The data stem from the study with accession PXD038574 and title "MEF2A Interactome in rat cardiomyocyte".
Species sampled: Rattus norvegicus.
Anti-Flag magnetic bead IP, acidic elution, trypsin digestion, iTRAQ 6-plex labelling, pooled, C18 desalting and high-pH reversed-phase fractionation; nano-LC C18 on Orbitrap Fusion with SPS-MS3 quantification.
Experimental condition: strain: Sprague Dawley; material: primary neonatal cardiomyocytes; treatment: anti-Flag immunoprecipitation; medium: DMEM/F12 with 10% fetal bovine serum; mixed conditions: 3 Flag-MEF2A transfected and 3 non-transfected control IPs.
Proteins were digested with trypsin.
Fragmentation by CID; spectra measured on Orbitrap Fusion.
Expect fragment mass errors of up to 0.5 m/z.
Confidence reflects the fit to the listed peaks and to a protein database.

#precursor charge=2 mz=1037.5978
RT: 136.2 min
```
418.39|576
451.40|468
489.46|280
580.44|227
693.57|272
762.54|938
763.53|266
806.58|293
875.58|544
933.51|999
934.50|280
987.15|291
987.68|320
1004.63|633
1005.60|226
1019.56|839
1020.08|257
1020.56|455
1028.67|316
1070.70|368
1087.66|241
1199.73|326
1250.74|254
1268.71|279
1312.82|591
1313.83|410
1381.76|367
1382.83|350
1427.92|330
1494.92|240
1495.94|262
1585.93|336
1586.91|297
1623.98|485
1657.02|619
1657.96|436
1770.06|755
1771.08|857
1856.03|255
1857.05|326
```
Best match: [iTRAQ8plex]-LASADIETYLLEK[iTRAQ8plex], 99%
Molecular formula: C80[13C]14H156N20[15N]2O29
Intensity explained: 67%
Bonds covered: 10 of 12
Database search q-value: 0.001
Observed mass: 2073.181 Da
Order not fixed by the main ion series: S3-A4, T8-Y9
Annotation: 418.39 b1, 451.40 y1, 489.46 b2, 580.44 y2, 693.57 y3, 762.54 b5, 763.53 b5 13C, 806.58 y4, 875.58 b6, 1004.63 b7, 1005.60 b7 13C, 1028.67 precursor-H2O^2, 1070.70 y6, 1087.66 b8-H2O, 1199.73 y7, 1250.74 b9-H2O, 1268.71 b9, 1312.82 y8, 1313.83 y8 13C, 1381.76 b10, 1382.83 b10 13C, 1427.92 y9, 1494.92 b11, 1495.94 b11 13C, 1585.93 y11, 1586.91 y11 13C, 1623.98 b12, 1657.02 y12, 1657.96 y12 13C